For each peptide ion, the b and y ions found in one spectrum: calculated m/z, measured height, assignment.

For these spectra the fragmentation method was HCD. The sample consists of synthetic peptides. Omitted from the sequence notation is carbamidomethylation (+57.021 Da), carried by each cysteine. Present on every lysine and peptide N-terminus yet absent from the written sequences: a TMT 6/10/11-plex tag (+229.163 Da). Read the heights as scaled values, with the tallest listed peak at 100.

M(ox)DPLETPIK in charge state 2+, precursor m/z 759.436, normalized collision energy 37
1141.667;10 y8
1026.640;76 y7
932.460;6 b6
929.587;5 y6
831.412;6 b5
816.503;16 y5
702.369;3 b4
687.460;40 y4
589.285;2 b3
586.413;100 y3
492.233;29 b2
489.360;6 y2
377.206;9 b1
376.276;65 y1

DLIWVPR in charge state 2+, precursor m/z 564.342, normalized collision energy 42
856.513;3 b5
783.488;31 y6
757.445;25 b4
670.404;8 y5
571.365;100 b3
557.319;12 y4
458.281;85 b2
371.240;8 y3
345.197;61 b1
272.172;43 y2
175.119;31 y1

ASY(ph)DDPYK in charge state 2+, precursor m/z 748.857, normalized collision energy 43
1121.439;2 b7
866.446;1 y5
861.323;42 b5
751.419;8 y4
746.296;26 b4
636.392;100 y3
631.269;4 b3
539.339;15 y2
388.239;22 b2
376.276;72 y1
301.207;52 b1

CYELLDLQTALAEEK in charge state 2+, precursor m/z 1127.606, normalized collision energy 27
1878.936;3 b14
1749.893;4 b13
1701.947;3 y13
1620.850;7 b12
1572.905;8 y12
1549.813;8 b11
1459.821;13 y11
1436.729;6 b10
1365.692;9 b9
1346.736;28 y10
1264.645;18 b8
1231.710;56 y9
1136.586;31 b7
1023.502;100 b6
990.567;37 y7
908.475;50 b5
889.519;25 y6
818.482;27 y5
795.391;44 b4
705.398;41 y4
682.307;48 b3
634.361;29 y3
553.264;18 b2
505.318;36 y2
390.201;25 b1
376.276;46 y1

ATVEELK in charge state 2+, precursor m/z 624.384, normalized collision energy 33
947.561;67 y6
872.493;40 b6
846.513;39 y5
759.409;74 b5
747.445;75 y4
630.366;53 b4
618.402;58 y3
501.323;63 b3
489.360;79 y2
402.255;61 b2
376.276;100 y1
301.207;98 b1

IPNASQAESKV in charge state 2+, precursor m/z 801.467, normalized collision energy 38
1259.679;55 y10
1162.627;4 y9
1127.589;2 b9
1048.584;7 y8
1040.557;4 b8
977.547;10 y7
911.515;2 b7
890.514;6 y6
840.478;3 b6
762.456;16 y5
742.927;4 b10²⁺
712.419;3 b5
691.419;13 y4
630.343;9 y10²⁺
625.387;4 b4
562.376;24 y3
554.350;5 b3
475.344;9 y2
440.307;2 b2
343.254;100 b1

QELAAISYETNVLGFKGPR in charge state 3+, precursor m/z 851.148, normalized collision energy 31
1696.922;15 y13
1548.811;6 b12
1449.742;6 b11
1446.827;12 y11
1335.699;6 b10
1317.784;22 y10
1234.652;23 b9
1216.736;20 y9
1189.162;21 b18²⁺
1140.636;8 b17²⁺
1112.125;14 b16²⁺
1102.693;13 y8
1097.607;31 y18²⁺
1033.086;32 y17²⁺
1003.625;63 y7
976.544;40 y16²⁺
942.546;48 b7
941.025;35 y15²⁺
905.507;28 y14²⁺
890.541;69 y6
855.514;92 b6
848.965;44 y13²⁺
805.449;18 y12²⁺
742.430;100 b5
723.917;16 y11²⁺
686.451;10 y4
671.393;61 b4
659.396;60 y10²⁺
608.872;12 y9²⁺
600.355;50 b3
551.850;14 y8²⁺
502.316;20 y7²⁺
487.271;57 b2
445.774;16 y6²⁺
417.263;6 y5²⁺
358.229;44 b1
343.729;4 y4²⁺
329.193;24 y3
272.172;8 y2
175.119;15 y1
120.081;2 imm. F

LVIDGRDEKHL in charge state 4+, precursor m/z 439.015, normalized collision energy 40
705.899;5 y10²⁺
670.434;70 b4
656.365;8 y9²⁺
599.823;18 y8²⁺
564.317;25 b8²⁺
555.407;15 b3
542.309;16 y7²⁺
499.795;13 b7²⁺
495.633;9 b9³⁺
442.323;74 b2
361.875;15 y7³⁺
343.254;100 b1
313.713;3 y3²⁺
269.161;20 y2
132.102;18 y1

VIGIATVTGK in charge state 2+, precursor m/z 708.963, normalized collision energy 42
1088.688;12 y9
984.629;3 b8
975.604;16 y8
918.582;4 y7
883.581;4 b7
805.498;23 y6
784.513;15 b6
734.461;18 y5
683.465;22 b5
633.413;15 y4
612.428;30 b4
534.345;42 y3
499.344;62 b3
442.323;34 b2
433.297;31 y2
376.276;19 y1
329.239;100 b1

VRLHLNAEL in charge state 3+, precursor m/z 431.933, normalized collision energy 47
735.483;18 b4
598.424;15 b3
485.340;11 b2
481.809;45 b6²⁺
424.787;22 b5²⁺
368.245;100 b4²⁺
329.239;10 b1
299.716;6 b3²⁺
243.174;30 b2²⁺
132.102;55 y1